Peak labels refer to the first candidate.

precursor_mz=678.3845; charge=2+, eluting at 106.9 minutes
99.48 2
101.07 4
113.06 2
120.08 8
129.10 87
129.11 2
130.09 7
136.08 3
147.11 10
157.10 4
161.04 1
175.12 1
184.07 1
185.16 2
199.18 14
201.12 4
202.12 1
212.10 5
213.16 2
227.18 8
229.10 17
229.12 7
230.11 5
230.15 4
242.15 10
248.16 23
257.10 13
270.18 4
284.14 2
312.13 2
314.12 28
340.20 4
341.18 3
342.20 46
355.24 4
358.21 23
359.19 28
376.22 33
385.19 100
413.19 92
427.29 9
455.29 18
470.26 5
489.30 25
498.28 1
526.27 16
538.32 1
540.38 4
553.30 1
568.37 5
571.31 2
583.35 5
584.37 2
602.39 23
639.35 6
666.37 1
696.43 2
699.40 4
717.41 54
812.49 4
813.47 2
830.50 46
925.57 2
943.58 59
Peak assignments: 101.07 imm. Q; 129.10 y1-H2O; 130.09 y1-NH3; 147.11 y1; 157.10 internal GV; 185.16 internal VL-CO; 199.18 internal LL-CO; 201.12 internal LD-CO; 202.12 internal QT-CO; 212.10 internal QT-H2O; 213.16 internal VL; 227.18 internal LL; 229.10 a2; 229.12 internal LD; 230.11 internal QT; 230.15 y2-H2O; 242.15 internal IQ; 248.16 y2; 257.10 b2; 270.18 internal IGV; 314.12 b3; 342.20 internal LLD; 355.24 internal LIQ; 358.21 y3-H2O; 359.19 y3-NH3; 376.22 y3; 385.19 a4; 413.19 b4; 455.29 internal LLDL; 470.26 internal DLIQ; 489.30 y4; 526.27 b5; 602.39 y5; 639.35 b6; 699.40 y6-H2O; 717.41 y6; 812.49 y7-H2O; 813.47 y7-NH3; 830.50 y7; 925.57 y8-H2O; 943.58 y8
Candidate sequences:
1. C[Pyro-carbamidomethyl]IGVLLDLIQTK - 75%
2. other - 25%
Observed mass: 1354.754 Da

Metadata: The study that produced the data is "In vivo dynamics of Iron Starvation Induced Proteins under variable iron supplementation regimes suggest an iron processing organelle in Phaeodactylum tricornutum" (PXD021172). In terms of species, the sample is from Phaeodactylum tricornutum. Sample conditions: material: cells. Digest: trypsin. Note that the instrument was Q Exactive Plus.